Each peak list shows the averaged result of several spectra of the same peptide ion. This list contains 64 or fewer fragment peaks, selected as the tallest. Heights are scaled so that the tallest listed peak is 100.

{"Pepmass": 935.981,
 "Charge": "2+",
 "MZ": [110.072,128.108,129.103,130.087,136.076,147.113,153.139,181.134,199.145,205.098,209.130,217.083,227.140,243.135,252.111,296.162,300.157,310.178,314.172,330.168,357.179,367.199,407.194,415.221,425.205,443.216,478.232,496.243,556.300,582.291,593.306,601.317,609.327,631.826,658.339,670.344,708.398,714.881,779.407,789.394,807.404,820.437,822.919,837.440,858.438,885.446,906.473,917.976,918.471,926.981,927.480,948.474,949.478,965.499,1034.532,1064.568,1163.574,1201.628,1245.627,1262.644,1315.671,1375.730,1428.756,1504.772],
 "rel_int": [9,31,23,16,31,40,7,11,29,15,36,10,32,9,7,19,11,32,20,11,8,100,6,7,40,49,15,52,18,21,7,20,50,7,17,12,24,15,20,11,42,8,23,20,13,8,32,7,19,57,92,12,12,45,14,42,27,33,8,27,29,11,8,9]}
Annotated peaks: 147.113 is y1 +K, 310.178 is y2 +Y, 367.199 is y3 +G, 496.243 is y4 +E, 609.327 is y5 +L, 708.398 is y6 +V, 837.440 is y7 +E, 965.499 is y8 +Q, 1064.568 is y9 +V, 1201.628 is y10 +H, 601.317 is y10++, 1315.671 is y11 +N, 658.339 is y11++, 1428.756 is y12 +L, 714.881 is y12++, 779.407 is y13++ +E, 822.919 is y14++ +S, 858.438 is y15++ +A, 227.140 is b2 +(ac)-LA, 314.172 is b3 +S, 443.216 is b4 +E, 556.300 is b5 +L, 670.344 is b6 +N, 807.404 is b7 +H, 906.473 is b8 +V, 1034.532 is b9 +Q, 1163.574 is b10 +E, 582.291 is b10++, 1262.644 is b11 +V, 631.826 is b11++, 1375.730 is b12 +L, 1504.772 is b13 +E, 129.103 is y1-H2O, 130.087 is y1-NH3, 478.232 is y4-H2O, 948.474 is y8-NH3, 209.130 is b2-H2O, 296.162 is b3-H2O, 425.205 is b4-H2O, 789.394 is b7-H2O, 1245.627 is b11-NH3, 128.108 is a1, 199.145 is a2, 415.221 is a4, 926.981 is parent-H2O++, 927.480 is parent-NH3++, 217.083 is int. SE, 243.135 is int. EL, 252.111 is int. NH, 300.157 is int. LEG, 330.168 is int. SEL, 357.179 is int. ELN, 110.072 is immonium H, 136.076 is immonium Y, 949.478 is y8-NH3 isotope
Sequences that fit:
1) (ac)-LASELNHVQEVLEGYK, probability 99%
PTMs: acetylation on the N-terminus
Molecular formula: C83H131N21O28
Monoisotopic mass: 1869.9472 Da
Explained intensity: 94%
Residues the ladder does not order: none

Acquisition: Taxonomy: Homo sapiens. Frag. method: HCD.